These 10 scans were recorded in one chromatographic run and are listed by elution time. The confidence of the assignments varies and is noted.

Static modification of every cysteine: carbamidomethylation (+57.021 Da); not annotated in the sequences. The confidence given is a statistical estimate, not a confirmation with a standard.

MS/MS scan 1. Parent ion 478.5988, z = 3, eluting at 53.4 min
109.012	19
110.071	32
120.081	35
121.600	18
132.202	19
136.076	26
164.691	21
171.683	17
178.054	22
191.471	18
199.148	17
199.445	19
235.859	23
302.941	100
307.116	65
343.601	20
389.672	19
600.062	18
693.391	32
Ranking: none found
Observed mass: 1432.775 Da

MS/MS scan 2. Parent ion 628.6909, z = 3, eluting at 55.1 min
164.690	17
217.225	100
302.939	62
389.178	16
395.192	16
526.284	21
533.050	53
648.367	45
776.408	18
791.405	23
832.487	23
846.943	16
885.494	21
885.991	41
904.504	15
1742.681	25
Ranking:
1. ISQRYQKFALPQYLK selected as M+1 (confidence 0.90)
Intensity explained: 39%
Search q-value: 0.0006
Observed mass: 1883.051 Da (M+1 peak)
Labelled peaks: 648.367 is y5, 832.487 is y7, 885.494 is y14^2, 776.408 is b6, 904.504 is b7, 526.284 is b8^2, 389.178 is internal PQY, 885.991 is y14^2+i

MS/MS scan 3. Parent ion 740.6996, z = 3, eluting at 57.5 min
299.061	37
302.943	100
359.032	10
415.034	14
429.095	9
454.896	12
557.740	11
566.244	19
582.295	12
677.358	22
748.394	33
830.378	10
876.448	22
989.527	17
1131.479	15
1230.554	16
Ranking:
1. SGEARDWSNGAVLQASSQLSR selected as M+1 (confidence 0.90)
Intensity explained: 40%
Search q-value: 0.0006
Observed mass: 2219.077 Da (M+1 peak)
Labelled peaks: 677.358 is y6, 748.394 is y7, 876.448 is y8, 989.527 is y9, 1131.479 is b11, 566.244 is b11^2, 1230.554 is b12

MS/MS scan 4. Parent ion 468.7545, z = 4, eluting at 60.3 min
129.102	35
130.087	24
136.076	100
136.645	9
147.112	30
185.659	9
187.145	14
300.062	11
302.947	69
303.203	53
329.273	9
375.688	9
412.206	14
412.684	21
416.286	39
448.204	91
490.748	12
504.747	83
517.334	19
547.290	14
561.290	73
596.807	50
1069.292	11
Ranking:
1. N[Deamidated]GQTREHALLAYTLGVK (confidence 0.90)
Intensity explained: 77%
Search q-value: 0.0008
Observed mass: 1870.989 Da
Labelled peaks: 147.112 is y1, 303.203 is y3, 416.286 is y4, 517.334 is y5, 412.684 is b7^2, 448.204 is b8^2, 504.747 is b9^2, 561.290 is b10^2, 596.807 is b11^2, 129.102 is y1-18, 130.087 is y1-17, 136.076 is imm Y

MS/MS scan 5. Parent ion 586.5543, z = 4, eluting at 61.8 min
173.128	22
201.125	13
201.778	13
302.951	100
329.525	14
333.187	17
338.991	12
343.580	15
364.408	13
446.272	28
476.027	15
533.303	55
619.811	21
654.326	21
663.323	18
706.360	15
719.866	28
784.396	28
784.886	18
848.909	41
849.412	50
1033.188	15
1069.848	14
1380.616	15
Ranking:
1. DRGPESRPTELSLEELSISAR selected as M+1 (confidence 0.90)
Intensity explained: 57%
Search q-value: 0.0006
Observed mass: 2342.188 Da (M+1 peak)
Labelled peaks: 333.187 is y3, 446.272 is y4, 533.303 is y5, 619.811 is b11^2, 663.323 is b12^2, 719.866 is b13^2, 784.396 is b14^2, 848.909 is b15^2, 654.326 is b12-18^2, 173.128 is internal LS-28, 201.125 is internal LS, 849.412 is b15^2+i

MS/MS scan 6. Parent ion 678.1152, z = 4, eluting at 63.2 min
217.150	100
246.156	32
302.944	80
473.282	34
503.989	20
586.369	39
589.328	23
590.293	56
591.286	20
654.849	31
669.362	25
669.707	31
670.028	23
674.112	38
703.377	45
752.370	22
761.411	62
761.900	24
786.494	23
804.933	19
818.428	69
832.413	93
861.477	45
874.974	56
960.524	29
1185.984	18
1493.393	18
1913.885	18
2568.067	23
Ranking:
1. NLRPNRQLANMVNNLKEISQEAR selected as M+1 (confidence 0.90)
Intensity explained: 51%
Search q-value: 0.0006
Observed mass: 2708.432 Da (M+1 peak)
Labelled peaks: 246.156 is y2, 590.293 is y5, 703.377 is y6, 832.413 is y7, 960.524 is y8, 589.328 is b10^2, 654.849 is b11^2, 761.411 is b13^2, 818.428 is b14^2, 874.974 is b15^2, 669.362 is b17^3, 861.477 is b7-18

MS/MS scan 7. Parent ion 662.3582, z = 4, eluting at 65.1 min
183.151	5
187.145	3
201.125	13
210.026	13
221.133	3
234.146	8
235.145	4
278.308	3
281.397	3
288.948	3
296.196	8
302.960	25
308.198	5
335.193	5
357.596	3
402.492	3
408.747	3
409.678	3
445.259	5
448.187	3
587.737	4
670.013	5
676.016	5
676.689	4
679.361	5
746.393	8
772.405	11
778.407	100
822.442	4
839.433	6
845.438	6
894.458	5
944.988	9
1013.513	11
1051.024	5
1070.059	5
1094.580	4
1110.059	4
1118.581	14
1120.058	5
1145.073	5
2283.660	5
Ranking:
1. LSLPPIHTLYQPR[Dimethyl]FGNSQSFTSK (confidence 0.30)
Observed mass: 2645.404 Da
Labelled peaks: 234.146 is y2, 335.193 is y3, 894.458 is y15^2, 944.988 is y16^2, 1013.513 is y17^2, 676.016 is y17^3, 1070.059 is y18^2, 1118.581 is y19^2, 778.407 is y20^3, 201.125 is b2, 1110.059 is y19-17^2, 296.196 is b3-18, 308.198 is internal LPP, 445.259 is internal PPIH

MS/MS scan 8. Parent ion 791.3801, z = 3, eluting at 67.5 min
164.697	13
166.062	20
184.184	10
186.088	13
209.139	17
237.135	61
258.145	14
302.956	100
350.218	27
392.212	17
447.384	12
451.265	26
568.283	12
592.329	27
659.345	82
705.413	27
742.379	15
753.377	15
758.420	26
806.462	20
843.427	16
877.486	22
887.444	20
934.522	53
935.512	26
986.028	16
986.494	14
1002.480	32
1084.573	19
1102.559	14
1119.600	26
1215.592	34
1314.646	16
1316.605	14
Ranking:
1. QDVLCLCFSPSEETLVASTSK selected as M+1 (confidence 0.60)
Observed mass: 2371.118 Da (M+1 peak)
Labelled peaks: 592.329 is y6, 705.413 is y7, 806.462 is y8, 935.512 is y9

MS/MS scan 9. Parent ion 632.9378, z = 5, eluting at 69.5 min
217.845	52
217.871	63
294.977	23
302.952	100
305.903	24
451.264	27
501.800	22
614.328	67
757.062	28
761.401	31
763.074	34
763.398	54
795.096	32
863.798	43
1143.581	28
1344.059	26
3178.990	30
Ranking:
1. DVEVKPADRHNLLRPETVESLFYLYR selected as M+1 (confidence 0.60)
Observed mass: 3159.653 Da (M+1 peak)
Labelled peaks: 451.264 is y3, 614.328 is y4, 761.401 is y5, 863.798 is y21^3, 1143.581 is b20^2

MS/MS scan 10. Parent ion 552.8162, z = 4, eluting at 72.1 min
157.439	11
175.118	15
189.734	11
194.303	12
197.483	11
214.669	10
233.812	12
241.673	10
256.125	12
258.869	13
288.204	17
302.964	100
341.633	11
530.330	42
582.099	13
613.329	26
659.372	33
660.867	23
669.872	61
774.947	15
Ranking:
1. EIELLRREGELPLEELLR selected as M+1 (confidence 0.90)
Intensity explained: 51%
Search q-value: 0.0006
Observed mass: 2207.236 Da (M+1 peak)
Labelled peaks: 175.118 is y1, 288.204 is y2, 530.330 is y4, 659.372 is y5, 613.329 is b10^2, 669.872 is b11^2, 774.947 is b13^2, 660.867 is b11-18^2

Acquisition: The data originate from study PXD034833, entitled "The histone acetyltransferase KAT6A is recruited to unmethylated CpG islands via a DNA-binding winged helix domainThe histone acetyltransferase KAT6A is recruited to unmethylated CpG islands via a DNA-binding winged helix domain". The origin of the sample is Homo sapiens. Sample details: strain: HEK293; material: cells; extract: FLAG immunoprecipitation. The proteins had been digested by trypsin. Instrument: Q Exactive HF, HCD.